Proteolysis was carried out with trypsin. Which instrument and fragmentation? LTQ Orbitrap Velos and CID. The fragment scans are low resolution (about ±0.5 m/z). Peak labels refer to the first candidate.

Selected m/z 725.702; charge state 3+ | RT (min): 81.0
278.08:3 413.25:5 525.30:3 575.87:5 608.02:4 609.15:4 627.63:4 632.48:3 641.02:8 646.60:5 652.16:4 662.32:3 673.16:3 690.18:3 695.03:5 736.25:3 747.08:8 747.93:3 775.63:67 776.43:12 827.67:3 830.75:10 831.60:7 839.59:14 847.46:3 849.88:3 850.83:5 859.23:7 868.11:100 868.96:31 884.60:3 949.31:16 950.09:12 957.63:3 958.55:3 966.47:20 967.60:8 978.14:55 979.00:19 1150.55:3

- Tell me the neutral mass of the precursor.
  Multiplying (m/z − 1.00728) by 3 gives a neutral mass of 2174.084 Da.

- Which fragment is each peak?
  y18++ (868.11), y16++ (775.63), y20++ (978.14), y19++ (949.31), y17++ (839.59), y15++ (747.08), y11++ (575.87), y8 (847.46), y5 (525.30), b8-H2O (736.25), b3 (278.08), y12++ (632.48), y11 (1150.55)

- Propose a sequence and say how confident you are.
  GYGYGQGAGTLSTDK(+8)GESLGIK(+8)
Assignment confidence: high
Also possible: none close

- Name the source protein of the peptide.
  Cysteine and glycine-rich protein 1 (CSRP1, P21291), residues 70 to 91.

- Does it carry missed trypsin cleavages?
  Zero.

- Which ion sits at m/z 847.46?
  Assignment for m/z 847.46: y8, i.e. the last 8 residues (KGESLGIK), charge 1+.